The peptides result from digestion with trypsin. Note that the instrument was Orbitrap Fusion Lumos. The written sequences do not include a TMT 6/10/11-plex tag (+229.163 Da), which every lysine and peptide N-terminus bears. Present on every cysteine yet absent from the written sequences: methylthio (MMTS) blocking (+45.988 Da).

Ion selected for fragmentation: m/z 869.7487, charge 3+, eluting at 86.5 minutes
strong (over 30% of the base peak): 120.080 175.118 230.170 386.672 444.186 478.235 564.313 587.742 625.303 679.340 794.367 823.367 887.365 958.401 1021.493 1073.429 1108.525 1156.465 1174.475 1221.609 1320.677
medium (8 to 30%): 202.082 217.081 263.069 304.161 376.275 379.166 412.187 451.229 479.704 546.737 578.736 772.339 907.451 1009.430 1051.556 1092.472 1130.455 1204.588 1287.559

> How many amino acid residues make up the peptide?
Residue count: 20.

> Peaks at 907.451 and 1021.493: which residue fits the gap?
Spacing 114.042 -> asparagine (N), residue mass 114.043.

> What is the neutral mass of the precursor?
Result 2606.224 Da; calc: (m/z − 1.00728) × 3.

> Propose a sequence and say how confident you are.
CVFM(ox)DADTLVLSNIDDLFER
Confidence in the match: 0.99

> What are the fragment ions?
120.08 -> Imm-F, 175.12 -> y1, 202.08 -> int SN, 217.08 -> int DT, 230.17 -> tag ion, 263.07 -> int M(ox)D, 304.16 -> y2, 379.17 -> b1, 451.23 -> y3, 478.24 -> b2, 564.31 -> y4, 625.30 -> b3, 679.34 -> y5, 772.34 -> b4, 794.37 -> y6, 823.37 -> b5-CH4SO, 887.37 -> b5, 907.45 -> y7, 958.40 -> b6, 1009.43 -> b7-CH4SO, 1021.49 -> y8, 1073.43 -> b7, 1108.53 -> y9, 1156.47 -> b8-H2O, 1174.48 -> b8, 1204.59 -> y10-NH3, 1221.61 -> y10, 1287.56 -> b9, 1320.68 -> y11

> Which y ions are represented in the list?
y1, y2, y3, y4, y5, y6, y7, y8, y9, y10 and y11.

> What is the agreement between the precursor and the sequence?
Referenced to the computed m/z of 869.7496, the error is -1.0 ppm.

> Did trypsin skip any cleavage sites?
Zero missed sites.

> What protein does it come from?
Glycogenin-1 (Gyg1, Q9R062), residues 98 to 117.